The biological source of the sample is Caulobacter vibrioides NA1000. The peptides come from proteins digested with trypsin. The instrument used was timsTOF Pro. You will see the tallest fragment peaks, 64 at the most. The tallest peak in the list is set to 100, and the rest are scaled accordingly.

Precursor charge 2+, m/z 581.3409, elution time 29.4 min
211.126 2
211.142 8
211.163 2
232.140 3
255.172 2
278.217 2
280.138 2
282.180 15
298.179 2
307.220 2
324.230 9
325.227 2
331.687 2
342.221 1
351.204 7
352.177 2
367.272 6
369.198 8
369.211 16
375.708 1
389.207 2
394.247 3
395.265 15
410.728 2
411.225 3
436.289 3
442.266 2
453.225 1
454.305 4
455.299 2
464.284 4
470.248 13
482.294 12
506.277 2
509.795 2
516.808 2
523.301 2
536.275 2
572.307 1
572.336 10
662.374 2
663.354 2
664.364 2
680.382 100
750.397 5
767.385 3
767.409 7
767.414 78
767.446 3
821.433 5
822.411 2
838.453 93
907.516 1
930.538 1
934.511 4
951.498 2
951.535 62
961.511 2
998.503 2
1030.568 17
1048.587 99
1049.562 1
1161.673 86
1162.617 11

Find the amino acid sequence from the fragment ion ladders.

The precursor's neutral mass is 1160.667 Da, given m/z 581.3409 and charge 2+.

y series, read from the C-terminus, beginning at water plus a proton (19.018):
y2 232.140: +213.122 = a gap (could be G + R, or N + V, in either order)
y3 369.198: +137.058 = H
y4 470.248: +101.050 = T
y6 680.382: +210.134 = a gap (could be L/I + P, in either order)
y7 767.414: +87.032 = S
y8 838.453: +71.039 = A
y9 951.535: +113.082 = L/I
y10 1048.587: +97.052 = P
Step from the final y ion to the whole peptide (MH+): 113.09 = L/I

b series, read from the N-terminus, starting from a proton (1.007):
b2 211.142: +210.135 = a gap (could be L/I + P, in either order)
b3 324.230: +113.088 = L/I
b4 395.265: +71.035 = A
b5 482.294: +87.029 = S
b? 930.538: +448.244 = an open gap
Subtract the last b ion from the whole peptide (MH+, less water): 213.13 = a gap (could be G + R, or N + V, in either order)

Result: LPLAS[210.134 Da]TH[213.122 Da], incomplete where a mass is shown. L stands for leucine or isoleucine, which have the same mass.

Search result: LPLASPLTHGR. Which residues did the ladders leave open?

210.134: PL, 210.137 by calculation
213.122: GR, 213.123 by calculation
Its calculated mass is 1160.667 Da, and the precursor gives 1160.667.

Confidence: 99%
Marked peaks: 232.140 y2 | 369.198 y3 | 470.248 y4 | 680.382 y6 | 767.414 y7 | 838.453 y8 | 951.535 y9 | 1048.587 y10 | 211.142 b2 | 324.230 b3 | 395.265 b4 | 482.294 b5 | 930.538 b9 | 453.225 y4-NH3 | 662.374 y6-H2O | 663.354 y6-NH3 | 331.687 y6-H2O 2+ | 821.433 y8-NH3 | 410.728 y8-H2O 2+ | 934.511 y9-NH3 | 1030.568 y10-H2O | 464.284 b5-H2O | 367.272 a4 | 572.336 prec-H2O 2+ | 1161.673 prec | 282.180 internal-PLA | 369.211 internal-PLAS